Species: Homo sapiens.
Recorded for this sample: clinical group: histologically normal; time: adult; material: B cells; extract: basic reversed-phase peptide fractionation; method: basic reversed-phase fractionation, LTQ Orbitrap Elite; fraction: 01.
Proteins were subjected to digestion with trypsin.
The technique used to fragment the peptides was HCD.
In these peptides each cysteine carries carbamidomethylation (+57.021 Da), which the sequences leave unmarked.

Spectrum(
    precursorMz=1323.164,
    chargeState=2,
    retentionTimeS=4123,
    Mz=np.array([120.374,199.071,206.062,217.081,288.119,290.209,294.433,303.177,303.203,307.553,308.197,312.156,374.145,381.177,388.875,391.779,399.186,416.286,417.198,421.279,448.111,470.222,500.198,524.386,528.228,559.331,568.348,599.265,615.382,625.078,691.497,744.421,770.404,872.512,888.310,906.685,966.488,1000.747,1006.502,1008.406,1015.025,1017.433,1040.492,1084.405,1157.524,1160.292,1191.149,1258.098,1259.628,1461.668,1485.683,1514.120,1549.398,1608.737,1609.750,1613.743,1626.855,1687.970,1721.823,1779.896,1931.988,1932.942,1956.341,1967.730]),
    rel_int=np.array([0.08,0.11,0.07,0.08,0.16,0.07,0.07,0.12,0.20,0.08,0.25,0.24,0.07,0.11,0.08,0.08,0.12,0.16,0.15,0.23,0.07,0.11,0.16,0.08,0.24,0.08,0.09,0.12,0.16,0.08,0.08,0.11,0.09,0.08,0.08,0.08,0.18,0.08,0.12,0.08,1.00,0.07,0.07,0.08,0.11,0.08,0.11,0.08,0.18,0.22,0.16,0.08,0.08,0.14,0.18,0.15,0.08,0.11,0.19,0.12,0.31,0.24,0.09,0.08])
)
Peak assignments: y3 +GVK at 303.20, y4 +L at 416.29, y6 +AQ at 615.38, y7 +E at 744.42, y8 +K at 872.51, y11 +EEE at 1259.63, y17 at 1931.99, y17 2+ at 966.49, y18 2+ +P at 1015.03, b4 at 417.20, y18-NH3 2+ at 1006.50, b3-H2O at 312.16, b4-H2O at 399.19, b5-H2O at 528.23, b6-H2O at 599.27, int(SEA) at 288.12, int(PPL) at 308.20, int(PPLL) at 421.28, int(PPLLF) at 568.35
Putative peptide: ETVSEAPPLLFSDEEEKEAQLGVK
Confidence: 90%
Formula: C116H185N27O43 | Monoisotopic mass: 2644.3120 Da